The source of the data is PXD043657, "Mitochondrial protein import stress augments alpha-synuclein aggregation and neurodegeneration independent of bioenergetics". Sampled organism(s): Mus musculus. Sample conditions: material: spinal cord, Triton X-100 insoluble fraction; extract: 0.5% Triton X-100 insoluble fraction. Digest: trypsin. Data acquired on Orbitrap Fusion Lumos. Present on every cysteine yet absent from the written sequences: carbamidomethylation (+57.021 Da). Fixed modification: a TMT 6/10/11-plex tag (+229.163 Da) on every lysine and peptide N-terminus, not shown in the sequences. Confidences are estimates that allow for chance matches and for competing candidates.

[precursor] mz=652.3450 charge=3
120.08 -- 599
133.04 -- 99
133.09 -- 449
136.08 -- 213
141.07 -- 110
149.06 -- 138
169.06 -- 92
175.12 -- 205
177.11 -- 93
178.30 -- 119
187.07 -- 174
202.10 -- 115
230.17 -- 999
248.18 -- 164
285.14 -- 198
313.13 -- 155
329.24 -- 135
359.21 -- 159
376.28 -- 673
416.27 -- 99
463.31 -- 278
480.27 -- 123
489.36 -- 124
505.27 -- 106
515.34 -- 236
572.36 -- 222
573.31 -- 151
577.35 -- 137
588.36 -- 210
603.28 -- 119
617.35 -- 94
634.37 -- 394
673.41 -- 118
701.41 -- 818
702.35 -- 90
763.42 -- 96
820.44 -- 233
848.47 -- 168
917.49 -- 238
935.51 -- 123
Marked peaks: y1 +K at 376.28, y2 +S at 463.31, y3 +N at 577.35, y4 +G at 634.37, y5 +E at 763.42, y6 +G at 820.44, b1 +V at 329.24, b2 +S at 416.27, b3 +V at 515.34, b4 +G at 572.36, b5 +E at 701.41, b6 +F at 848.47, b7 +S at 935.51, y4-NH3 at 617.35, b7-H2O at 917.49, a5 at 673.41, int. GE-H2O at 169.06, int. GE at 187.07, imm F at 120.08, tag ion at 230.17
Peptide candidates:
#1 VSVGEFSAEGEGNSK [confident]
Modified residues: only the fixed ones | Chemical formula: C78[13C]8H137N19[15N]2O30 | Monoisotopic mass: 1954.0049 Da | Mass error: +4.2 ppm | Share of listed intensity explained: 65% | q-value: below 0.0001 | From protein: Double-stranded RNA-binding protein Staufen homolog 2 (Stau2, Q8CJ67) | Position in protein: 243-257 | Measured neutral mass: 1954.013 Da | Residues whose order the peaks leave open: A8-E9